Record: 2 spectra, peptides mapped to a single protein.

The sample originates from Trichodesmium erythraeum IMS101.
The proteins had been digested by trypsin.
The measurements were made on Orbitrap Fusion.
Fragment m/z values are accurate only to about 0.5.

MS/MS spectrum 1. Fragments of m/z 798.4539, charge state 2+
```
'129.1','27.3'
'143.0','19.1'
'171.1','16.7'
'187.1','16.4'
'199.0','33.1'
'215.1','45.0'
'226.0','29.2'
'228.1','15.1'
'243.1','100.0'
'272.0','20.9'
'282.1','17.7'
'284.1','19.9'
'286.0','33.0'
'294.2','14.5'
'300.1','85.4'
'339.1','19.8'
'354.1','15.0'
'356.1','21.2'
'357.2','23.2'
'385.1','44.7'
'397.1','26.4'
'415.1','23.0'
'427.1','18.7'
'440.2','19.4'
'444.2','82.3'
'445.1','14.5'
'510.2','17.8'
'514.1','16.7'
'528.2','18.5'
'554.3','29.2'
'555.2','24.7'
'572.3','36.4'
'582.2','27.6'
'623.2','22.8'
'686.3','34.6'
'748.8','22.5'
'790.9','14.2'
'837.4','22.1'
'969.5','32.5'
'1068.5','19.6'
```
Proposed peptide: LEGIDVGLINKPTLN
Confidence in the match: very strong, 99%
Fragment annotation: b(2) = 243.1 | b(3) = 300.1 | y(4) = 444.2 | a(2) = 215.1 | a(4) = 385.1 | y(5) = 572.3 | y(6) = 686.3 | y(9) = 969.5 | b(2)-NH3 = 226.0 | y(5)-H2O = 554.3 | a(3) = 272.0 | y(10) = 1068.5 | y(4)-NH3 = 427.1 | b(5) = 528.2 | b(5)-H2O = 510.2 | b(3)-H2O = 282.1 | y(2)-H2O = 228.1 | y(4) 13C = 445.1

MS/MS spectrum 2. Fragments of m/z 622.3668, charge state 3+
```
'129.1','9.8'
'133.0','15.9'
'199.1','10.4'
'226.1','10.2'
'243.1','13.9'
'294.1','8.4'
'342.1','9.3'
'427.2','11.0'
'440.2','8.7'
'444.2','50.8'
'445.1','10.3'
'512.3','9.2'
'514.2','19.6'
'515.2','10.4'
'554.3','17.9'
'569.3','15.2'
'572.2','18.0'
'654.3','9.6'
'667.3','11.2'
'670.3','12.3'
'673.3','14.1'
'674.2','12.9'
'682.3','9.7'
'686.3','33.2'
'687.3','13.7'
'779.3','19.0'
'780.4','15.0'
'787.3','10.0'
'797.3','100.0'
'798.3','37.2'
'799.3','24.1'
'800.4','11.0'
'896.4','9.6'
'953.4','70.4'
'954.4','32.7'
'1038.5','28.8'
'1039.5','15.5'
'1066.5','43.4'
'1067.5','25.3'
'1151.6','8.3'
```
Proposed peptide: LRLEGIDVGLINKPTLN
Confidence in the match: very strong, 99%
Fragment annotation: b(7) = 797.3 | b(9) = 953.4 | y(4) = 444.2 | b(10) = 1066.5 | y(6) = 686.3 | b(9) 13C = 954.4 | b(10) 13C = 1067.5 | b(7)-H2O = 779.3 | y(5) = 572.2 | y(5)-H2O = 554.3 | y(1) = 133.0 | b(5) = 569.3 | y(6) 13C = 687.3 | y(4)-NH3 = 427.2 | y(4) 13C = 445.1 | b(6) = 682.3 | b(8) = 896.4 | a(6) = 654.3 | b(6) 2+ = 342.1 | b(4) = 512.3 | b(8)-NH3 2+ or b(8)-H2O 2+ = 440.2

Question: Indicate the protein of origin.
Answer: Transketolase-like (Tery_0721, Q118C1).

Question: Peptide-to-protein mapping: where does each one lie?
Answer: LRLEGIDVGLINKPTLN (539-555), LEGIDVGLINKPTLN (541-555).

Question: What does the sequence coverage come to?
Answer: Sequence coverage: 17/636 residues, 3%.